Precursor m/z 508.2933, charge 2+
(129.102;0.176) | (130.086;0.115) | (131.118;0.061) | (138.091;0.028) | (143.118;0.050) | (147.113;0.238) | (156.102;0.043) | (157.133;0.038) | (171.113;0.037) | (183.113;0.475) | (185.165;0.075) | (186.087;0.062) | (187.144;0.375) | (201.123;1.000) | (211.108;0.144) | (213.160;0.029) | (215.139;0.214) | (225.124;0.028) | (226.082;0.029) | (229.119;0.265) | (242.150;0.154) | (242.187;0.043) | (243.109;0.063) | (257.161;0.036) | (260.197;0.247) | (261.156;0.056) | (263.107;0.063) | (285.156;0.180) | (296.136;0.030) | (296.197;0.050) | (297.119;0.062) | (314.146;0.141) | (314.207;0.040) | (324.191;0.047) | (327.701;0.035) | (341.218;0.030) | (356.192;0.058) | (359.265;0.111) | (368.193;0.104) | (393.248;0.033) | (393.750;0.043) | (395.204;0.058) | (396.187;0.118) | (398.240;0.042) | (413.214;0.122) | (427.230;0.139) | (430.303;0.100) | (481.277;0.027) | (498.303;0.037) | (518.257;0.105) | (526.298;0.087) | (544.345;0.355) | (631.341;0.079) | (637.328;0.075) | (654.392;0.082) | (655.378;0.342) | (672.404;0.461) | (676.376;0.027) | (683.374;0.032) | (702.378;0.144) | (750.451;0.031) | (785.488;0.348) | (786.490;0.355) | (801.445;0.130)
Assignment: TLVALGAENK
Match probability: 99%
PTMs: none; Calculated monoisotopic mass: 1014.5710 Da; Error: +1.1 ppm; Explained intensity: 20%; Bond coverage: 6 of 9; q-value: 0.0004; Neutral mass: 1014.572 Da; Order not shown by the fragments: T1-L2, G6-E8
Peaks accounted for:
a2 187.14
y1 147.11
b2 215.14
y1-H2O 129.10
y7 702.38
y8 801.45
y1-NH3 130.09
y5 518.26
y6 631.34
y2 261.16
b3-H2O 296.20
b3 314.21
Another precursor seems to contribute: EVIQNAVLK, 2+, precursor 507.30. Ions: b2 229.12, y2 260.20, y3 359.27, y4 430.30, y5 544.35, y6 672.40, y7 785.49

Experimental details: Peptides were generated by digestion with trypsin. Setup: Orbitrap Exploris 480, HCD.